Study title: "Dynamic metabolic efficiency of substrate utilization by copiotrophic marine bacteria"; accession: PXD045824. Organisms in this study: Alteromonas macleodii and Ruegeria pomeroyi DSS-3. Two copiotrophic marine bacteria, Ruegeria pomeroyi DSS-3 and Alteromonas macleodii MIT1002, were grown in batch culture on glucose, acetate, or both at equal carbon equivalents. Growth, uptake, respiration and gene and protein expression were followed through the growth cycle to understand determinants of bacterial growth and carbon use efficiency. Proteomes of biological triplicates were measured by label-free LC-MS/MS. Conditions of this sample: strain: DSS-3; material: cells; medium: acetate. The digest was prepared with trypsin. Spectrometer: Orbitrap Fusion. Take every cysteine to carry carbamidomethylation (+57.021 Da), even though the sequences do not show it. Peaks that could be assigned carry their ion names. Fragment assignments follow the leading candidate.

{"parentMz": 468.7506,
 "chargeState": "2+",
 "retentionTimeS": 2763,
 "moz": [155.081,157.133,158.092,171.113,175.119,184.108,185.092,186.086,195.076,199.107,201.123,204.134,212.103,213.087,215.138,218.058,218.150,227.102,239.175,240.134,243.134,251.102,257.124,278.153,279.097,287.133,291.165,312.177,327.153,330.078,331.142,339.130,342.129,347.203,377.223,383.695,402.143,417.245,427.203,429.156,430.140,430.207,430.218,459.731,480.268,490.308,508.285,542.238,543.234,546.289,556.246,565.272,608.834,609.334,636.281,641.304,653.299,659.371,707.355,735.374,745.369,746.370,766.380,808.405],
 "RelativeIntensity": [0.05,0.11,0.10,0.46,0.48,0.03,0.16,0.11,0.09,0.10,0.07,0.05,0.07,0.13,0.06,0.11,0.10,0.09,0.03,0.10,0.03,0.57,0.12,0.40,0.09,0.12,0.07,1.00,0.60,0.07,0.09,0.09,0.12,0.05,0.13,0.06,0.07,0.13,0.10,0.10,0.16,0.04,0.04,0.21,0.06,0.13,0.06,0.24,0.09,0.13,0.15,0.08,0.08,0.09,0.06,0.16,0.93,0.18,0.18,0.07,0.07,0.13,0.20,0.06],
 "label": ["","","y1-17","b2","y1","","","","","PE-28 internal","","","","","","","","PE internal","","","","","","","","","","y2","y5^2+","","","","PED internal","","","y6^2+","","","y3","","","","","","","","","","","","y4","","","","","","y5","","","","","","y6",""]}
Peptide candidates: {"GILPEDHR": "90%"}
Chemical formula: C40H65N13O13 | Calculated mass: 935.4825 Da | Bonds covered: 6 of 7 | Protein match: Acetolactate synthase, catabolic, putative (SPO2885, Q5LPG3) | Neutral mass: 935.487 Da | Order not shown by the fragments: G1-I2
Likely co-fragmented peptide: QTGCLVMK, charge 2, m/z 468.73; its peaks: y2 = 278.153, b3 = 287.133, y3 = 377.223, y4 = 490.308, y6 = 707.355, y7 = 808.405